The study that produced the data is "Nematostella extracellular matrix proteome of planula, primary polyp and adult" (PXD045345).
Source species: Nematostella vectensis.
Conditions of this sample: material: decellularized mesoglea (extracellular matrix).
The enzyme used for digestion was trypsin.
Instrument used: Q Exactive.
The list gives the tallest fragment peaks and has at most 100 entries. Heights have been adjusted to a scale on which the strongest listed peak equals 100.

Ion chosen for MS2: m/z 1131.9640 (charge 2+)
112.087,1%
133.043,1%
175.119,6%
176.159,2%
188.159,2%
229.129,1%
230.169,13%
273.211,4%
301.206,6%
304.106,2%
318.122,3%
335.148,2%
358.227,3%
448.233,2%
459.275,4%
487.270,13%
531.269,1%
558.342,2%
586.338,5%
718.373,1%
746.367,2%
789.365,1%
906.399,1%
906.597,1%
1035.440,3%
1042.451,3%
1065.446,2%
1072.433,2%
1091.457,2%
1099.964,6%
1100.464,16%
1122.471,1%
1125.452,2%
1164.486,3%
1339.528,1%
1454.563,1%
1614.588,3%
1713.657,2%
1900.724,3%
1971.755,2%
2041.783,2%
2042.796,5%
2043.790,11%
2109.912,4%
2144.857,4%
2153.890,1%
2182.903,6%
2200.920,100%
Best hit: [+229.1629]-AGEVC[+57.0215]C[+57.0215]ESGC[+57.0215]ASGNM[+15.9949]IC[+57.0215]R, probability 0.99
Elemental formula: C82[13C]4H144N27[15N]O33S5
Monoisotopic mass: 2261.9159 Da
Mass error: -1.1 ppm
Explained intensity: 33%
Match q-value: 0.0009
Neutral mass: 2261.913 Da
Order taken from the database: G9-C10, A11-M15
Explained peaks: 112.09 = immonium R-NH3; 133.04 = immonium C(cam); 175.12 = y1; 230.17 = cleaved tag; 273.21 = a1; 301.21 = b1; 318.12 = y2-NH3; 335.15 = y2; 358.23 = b2; 448.23 = y3; 459.28 = a3; 487.27 = b3; 531.27 = y4-CH4SO; 558.34 = a4; 586.34 = b4; 718.37 = a5; 746.37 = b5; 789.37 = y7-CH4SO; 906.40 = b6; 1035.44 = b7; 1099.96 = prec-CH4SO++; 1122.47 = b8; 1164.49 = y11-CH4SO; 1339.53 = b10